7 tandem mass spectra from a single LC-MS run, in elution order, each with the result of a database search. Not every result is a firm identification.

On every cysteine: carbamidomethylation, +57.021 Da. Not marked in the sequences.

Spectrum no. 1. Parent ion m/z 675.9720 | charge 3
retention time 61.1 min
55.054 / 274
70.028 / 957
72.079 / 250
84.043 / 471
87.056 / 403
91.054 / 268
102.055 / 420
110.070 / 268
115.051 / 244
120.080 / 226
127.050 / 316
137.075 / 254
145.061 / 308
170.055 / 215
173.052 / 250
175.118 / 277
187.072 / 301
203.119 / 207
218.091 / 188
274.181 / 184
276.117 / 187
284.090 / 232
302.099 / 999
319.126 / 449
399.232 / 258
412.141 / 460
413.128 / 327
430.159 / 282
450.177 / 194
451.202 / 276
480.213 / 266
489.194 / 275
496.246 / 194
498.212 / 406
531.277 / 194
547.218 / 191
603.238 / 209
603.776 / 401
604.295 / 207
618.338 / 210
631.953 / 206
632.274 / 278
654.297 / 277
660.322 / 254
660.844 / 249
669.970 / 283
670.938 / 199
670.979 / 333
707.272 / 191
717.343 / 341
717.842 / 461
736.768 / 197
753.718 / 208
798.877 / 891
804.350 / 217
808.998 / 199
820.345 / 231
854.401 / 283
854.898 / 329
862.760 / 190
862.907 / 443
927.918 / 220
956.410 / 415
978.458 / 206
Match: N[Deamidated]GEQYNLHIGQCIYCR
ID confidence: high
Molecular formula: C85H128N26O28S2
Monoisotopic mass: 2024.8833 Da
Precursor error: +5.4 ppm
Intensity explained: 45%
Protein match: (4Fe-4S)-binding protein (nuoI, I3R388)
Position in protein: 71-86
Residues the ladder does not order: N1-E3, H8-I9, G10-I13, Y14-C15
Assigned peaks:
- immonium N, 87.056
- immonium E, 102.055
- immonium H, 110.070
- a2, 145.061
- y1, 175.118
- b3-H2O, 284.090
- b3, 302.099
- b4-H2O, 412.141
- b4-NH3, 413.128
- b4, 430.159
- y3, 498.212
- y9 2+, 603.776
- y10 2+, 660.322
- prec-H2O 3+, 669.970
- b6, 707.272
- y11 2+, 717.343
- y11 2+ M+1, 717.842
- y12 2+, 798.877
- b7, 820.345
- y13-NH3 2+, 854.401
- y13-NH3 2+ M+1, 854.898
- y13 2+, 862.907
- y7, 956.410

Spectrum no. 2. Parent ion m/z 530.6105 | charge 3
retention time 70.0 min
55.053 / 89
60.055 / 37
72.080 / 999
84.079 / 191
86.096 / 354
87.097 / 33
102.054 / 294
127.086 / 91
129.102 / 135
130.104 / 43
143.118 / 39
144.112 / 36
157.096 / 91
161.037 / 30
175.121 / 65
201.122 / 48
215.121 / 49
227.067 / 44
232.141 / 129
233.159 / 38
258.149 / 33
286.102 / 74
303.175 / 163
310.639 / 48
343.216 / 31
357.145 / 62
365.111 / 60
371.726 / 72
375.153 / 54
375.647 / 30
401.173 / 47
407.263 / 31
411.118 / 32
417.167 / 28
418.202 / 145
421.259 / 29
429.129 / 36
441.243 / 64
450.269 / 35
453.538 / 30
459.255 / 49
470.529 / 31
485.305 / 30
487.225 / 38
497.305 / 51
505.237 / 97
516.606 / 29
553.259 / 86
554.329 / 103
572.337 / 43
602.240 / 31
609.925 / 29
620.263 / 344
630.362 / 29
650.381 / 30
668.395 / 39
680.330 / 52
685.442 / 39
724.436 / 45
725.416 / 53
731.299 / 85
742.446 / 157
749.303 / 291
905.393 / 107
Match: SLK[Carbamyl]SILGVEDSDAGR
ID confidence: low
Competing matches: [Carbamyl]-SLKSILGVEDSDAGR - low
The doubt is over which residue is modified.
Protein match: A-type ATP synthase subunit I (atpI, I3R1C6)
Position in protein: 68-82
Assigned peaks (best match):
- immonium V, 72.080
- immonium L/I, 86.096
- immonium E, 102.054
- int. GV-CO, 129.102
- int. GV, 157.096
- y1, 175.121
- b2, 201.122
- y2, 232.141
- y3, 303.175
- y6 2+, 310.639
- b6 2+, 343.216
- b7 2+, 371.726
- y7 2+, 375.153
- y4-NH3, 401.173
- y4, 418.202
- b8 2+, 421.259
- b4-H2O, 441.243
- b4, 459.255
- int. LK[Carbamyl]SI, 485.305
- y5-H2O, 487.225
- y5, 505.237
- b5-H2O, 554.329
- b5, 572.337
- y6, 620.263
- b6-NH3, 668.395
- b7-H2O, 724.436
- b7-NH3, 725.416
- y7-H2O, 731.299
- b7, 742.446
- y7, 749.303
- y9, 905.393

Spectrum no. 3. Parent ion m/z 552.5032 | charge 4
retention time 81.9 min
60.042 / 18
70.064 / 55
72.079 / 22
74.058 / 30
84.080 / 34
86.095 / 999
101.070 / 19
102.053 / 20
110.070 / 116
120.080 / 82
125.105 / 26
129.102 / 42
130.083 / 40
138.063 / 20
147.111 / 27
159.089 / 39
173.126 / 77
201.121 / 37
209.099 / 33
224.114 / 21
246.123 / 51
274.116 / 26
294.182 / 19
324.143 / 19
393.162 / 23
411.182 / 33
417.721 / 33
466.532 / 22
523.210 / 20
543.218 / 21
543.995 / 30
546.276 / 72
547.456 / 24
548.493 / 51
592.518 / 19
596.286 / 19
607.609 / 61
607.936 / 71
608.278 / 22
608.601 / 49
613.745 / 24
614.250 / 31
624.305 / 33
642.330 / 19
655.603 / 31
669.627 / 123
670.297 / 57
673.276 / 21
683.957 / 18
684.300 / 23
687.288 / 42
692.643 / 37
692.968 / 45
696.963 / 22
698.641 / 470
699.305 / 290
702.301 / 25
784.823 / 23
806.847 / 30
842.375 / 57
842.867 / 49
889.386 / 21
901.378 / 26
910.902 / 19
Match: no peptide assigned

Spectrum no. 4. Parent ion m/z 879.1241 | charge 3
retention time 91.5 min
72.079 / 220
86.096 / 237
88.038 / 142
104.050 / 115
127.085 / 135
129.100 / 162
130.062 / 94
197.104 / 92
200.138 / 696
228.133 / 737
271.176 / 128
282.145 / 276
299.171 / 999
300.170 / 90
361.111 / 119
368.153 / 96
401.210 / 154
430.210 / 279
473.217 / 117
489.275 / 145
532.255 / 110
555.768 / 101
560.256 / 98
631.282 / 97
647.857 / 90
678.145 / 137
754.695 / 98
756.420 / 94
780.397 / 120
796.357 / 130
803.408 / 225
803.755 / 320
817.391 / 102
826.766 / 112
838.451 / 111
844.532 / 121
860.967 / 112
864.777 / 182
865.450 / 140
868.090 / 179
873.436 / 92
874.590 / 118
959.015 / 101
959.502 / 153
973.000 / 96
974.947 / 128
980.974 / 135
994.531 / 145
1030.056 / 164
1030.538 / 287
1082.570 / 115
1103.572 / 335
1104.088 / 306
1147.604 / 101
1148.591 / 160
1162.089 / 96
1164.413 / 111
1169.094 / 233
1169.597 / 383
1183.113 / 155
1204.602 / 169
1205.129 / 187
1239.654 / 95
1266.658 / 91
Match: no confident match

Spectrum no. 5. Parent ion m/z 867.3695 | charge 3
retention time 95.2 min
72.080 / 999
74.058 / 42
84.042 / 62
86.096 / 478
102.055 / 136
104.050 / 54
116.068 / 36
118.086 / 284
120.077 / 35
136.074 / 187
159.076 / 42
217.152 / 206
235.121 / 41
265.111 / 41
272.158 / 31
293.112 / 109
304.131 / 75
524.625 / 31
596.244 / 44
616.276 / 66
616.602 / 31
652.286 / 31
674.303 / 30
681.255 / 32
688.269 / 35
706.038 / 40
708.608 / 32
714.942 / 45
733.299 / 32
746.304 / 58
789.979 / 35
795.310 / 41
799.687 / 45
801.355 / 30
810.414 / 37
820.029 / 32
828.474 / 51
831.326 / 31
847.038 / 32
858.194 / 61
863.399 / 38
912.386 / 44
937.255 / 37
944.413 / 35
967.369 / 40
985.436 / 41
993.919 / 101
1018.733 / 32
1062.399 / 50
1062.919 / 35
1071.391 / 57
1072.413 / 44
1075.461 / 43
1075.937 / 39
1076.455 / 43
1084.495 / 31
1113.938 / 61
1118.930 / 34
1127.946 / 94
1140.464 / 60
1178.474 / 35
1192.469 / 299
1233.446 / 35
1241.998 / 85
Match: GTYEYYCIPHEMNGMVGTIEVV and a potassium ion in place of a proton (+37.956 Da), position not fixed by the fragments
ID confidence: low
Assigned peaks:
- immonium V, 72.080
- immonium E-H2O, 84.042
- immonium L/I, 86.096
- immonium E, 102.055
- immonium M, 104.050
- y1, 118.086
- immonium Y, 136.074
- b2, 159.076
- y2, 217.152
- int. GTI, 272.158
- int. YE, 293.112
- b3-H2O, 304.131
- y16 2+, 912.386
- y17 2+, 993.919
- b18-H2O 2+, 1062.399
- b18 2+, 1071.391
- y18 2+, 1075.461
- b19-H2O 2+, 1118.930
- b19 2+, 1127.946
- b20 2+, 1192.469
- b21 2+, 1241.998

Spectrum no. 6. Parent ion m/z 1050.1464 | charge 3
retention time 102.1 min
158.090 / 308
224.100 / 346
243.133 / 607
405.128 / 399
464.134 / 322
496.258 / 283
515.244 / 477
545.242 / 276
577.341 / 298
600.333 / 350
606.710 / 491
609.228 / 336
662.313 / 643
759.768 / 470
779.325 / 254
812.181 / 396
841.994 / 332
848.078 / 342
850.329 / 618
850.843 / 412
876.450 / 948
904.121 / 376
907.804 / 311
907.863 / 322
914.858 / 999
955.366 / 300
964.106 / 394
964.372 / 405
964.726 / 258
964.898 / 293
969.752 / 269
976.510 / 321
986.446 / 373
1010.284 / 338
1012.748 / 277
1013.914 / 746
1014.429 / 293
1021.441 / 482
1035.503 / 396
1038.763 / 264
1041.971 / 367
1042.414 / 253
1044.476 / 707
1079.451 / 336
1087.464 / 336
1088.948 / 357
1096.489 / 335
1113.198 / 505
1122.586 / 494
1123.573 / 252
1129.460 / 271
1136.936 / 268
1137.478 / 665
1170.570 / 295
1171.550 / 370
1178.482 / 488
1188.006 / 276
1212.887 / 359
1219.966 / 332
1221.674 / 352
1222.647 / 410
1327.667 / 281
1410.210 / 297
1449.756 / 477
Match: LEANTDYWGEGPNVDEVVFVTIGQNSTR with a calcium ion in place of two protons (+37.947 Da); the site is not settled
ID confidence: low
Assigned peaks:
- y1-NH3, 158.090
- b2, 243.133
- y6, 662.313
- y8, 876.450
- prec-NH3 3+, 1044.476
- y10, 1122.586
- y21 2+, 1171.550
- y11, 1221.674
- y13, 1449.756

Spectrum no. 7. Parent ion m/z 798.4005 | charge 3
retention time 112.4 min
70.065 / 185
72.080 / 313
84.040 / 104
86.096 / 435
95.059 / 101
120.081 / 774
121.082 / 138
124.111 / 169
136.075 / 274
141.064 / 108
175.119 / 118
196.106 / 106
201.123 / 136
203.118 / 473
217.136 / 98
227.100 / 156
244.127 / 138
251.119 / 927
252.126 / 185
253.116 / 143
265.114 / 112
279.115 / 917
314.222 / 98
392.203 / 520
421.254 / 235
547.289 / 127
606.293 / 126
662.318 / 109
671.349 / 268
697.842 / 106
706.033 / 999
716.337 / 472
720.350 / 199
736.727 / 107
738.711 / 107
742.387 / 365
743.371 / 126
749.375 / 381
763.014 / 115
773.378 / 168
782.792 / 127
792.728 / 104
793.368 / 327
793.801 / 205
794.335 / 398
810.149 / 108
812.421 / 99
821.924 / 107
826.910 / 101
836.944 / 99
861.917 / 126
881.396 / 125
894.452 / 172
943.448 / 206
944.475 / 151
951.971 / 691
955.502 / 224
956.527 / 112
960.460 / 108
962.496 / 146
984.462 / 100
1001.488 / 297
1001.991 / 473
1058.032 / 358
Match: FMLVDDKLPELDNVASYVFR plus a sodium ion in place of a proton (+21.982 Da), site not determined
ID confidence: fairly high
Protein match: ABC transporter (HFX_1477, I3R4M5)
Position in protein: 143-162
Assigned peaks:
- immonium P, 70.065
- immonium V, 72.080
- immonium L/I, 86.096
- immonium F, 120.081
- immonium Y, 136.075
- y1, 175.119
- int. DK, 244.127
- a2, 251.119
- int. E[Cation:Na]L, 265.114
- b2, 279.115
- b3, 392.203
- y3, 421.254
- b5, 606.293
- y5, 671.349
- y12 2+, 716.337
- y6, 742.387
- y19 3+, 749.375
- prec-NH3 3+, 792.728
- y14 2+, 836.944
- b15 2+, 861.917
- y15 2+, 894.452
- y16-NH3 2+, 943.448
- b8-H2O, 944.475
- y16 2+, 951.971
- y8, 955.502
- b8, 962.496
- y17 2+, 1001.488
- y17 2+ M+1, 1001.991
- y18 2+, 1058.032

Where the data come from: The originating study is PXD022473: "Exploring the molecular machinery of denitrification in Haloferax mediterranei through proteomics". Derived from Haloferax mediterranei ATCC 33500. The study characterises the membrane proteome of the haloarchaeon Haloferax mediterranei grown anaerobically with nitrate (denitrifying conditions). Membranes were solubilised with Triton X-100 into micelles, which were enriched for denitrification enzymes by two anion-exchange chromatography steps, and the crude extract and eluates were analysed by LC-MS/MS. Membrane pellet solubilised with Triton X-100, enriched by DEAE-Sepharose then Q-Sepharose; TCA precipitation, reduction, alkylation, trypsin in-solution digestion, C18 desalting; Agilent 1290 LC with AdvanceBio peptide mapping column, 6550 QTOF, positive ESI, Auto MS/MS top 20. Sample conditions: strain: R-4 (ATCC 33500); material: membrane fraction (detergent micelles); genotype: wild type; treatment: anaerobic with 50 mM nitrate (denitrifying); time: 6 days anaerobic incubation; medium: 20% salt water with 0.5% yeast extract; extract: Triton X-100 solubilised membrane proteins; method: reversed-phase peptide LC, positive ESI QTOF, Auto MS/MS. The digesting enzyme was trypsin. Tandem mass spectra were obtained by CID.